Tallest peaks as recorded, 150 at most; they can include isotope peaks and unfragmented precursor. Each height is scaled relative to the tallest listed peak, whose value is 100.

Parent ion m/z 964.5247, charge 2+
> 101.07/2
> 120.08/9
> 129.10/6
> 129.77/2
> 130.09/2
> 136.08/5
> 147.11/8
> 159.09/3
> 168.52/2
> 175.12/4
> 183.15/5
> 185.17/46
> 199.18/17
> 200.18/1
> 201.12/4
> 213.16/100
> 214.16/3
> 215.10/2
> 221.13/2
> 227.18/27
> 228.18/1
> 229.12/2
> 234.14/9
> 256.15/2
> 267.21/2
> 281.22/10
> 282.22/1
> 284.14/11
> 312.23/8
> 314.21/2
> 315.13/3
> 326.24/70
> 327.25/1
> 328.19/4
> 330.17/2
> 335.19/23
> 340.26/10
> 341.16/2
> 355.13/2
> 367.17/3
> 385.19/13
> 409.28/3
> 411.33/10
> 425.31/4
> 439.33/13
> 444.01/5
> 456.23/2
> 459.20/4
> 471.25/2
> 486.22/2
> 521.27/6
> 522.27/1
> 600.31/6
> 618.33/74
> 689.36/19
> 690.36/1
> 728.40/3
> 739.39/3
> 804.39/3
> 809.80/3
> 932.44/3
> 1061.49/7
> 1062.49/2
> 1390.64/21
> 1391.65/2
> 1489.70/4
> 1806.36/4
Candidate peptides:
1. VLLLVTDLEQDAPWTSK [99%]
Modifications: none
Precursor error: +2.4 ppm
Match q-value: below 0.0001
From protein: VWA domain-containing protein (FUT82_10550, A0A0B7GYV4)
Annotated peaks: 147.11 y1, 234.14 y2, 335.19 y3, 521.27 y4, 618.33 y5, 689.36 y6, 804.39 y7, 932.44 y8, 1061.49 y9, 1390.64 y12, 1489.70 y13, 213.16 b2, 326.24 b3, 439.33 b4, 129.10 y1-H2O, 130.09 y1-NH3, 600.31 y5-H2O, 185.17 a2, 411.33 a4, 199.18 LL-CO internal, 201.12 VT internal, 227.18 LL internal, 284.14 PW internal, 314.21 LVT internal, 315.13 QDA internal, 330.17 TDL internal, 340.26 LLL internal, 367.17 PWT-H2O internal, 385.19 PWT internal, 456.23 APWT internal, 486.22 DLEQ internal, 101.07 immonium Q, 159.09 immonium W, 200.18 LL-CO internal isotope, 214.16 b2 isotope, 228.18 LL internal isotope, 327.25 b3 isotope, 690.36 y6 isotope, 1062.49 y9 isotope, 1391.65 y12 isotope

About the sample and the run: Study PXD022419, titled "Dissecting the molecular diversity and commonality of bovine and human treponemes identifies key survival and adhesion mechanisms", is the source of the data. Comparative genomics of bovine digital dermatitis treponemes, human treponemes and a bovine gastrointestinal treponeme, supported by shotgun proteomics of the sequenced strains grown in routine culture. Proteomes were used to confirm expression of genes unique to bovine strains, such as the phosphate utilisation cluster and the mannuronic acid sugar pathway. Sample details: material: cell pellet. The protein sample was treated with trypsin for digestion. The instrument used was Q Exactive.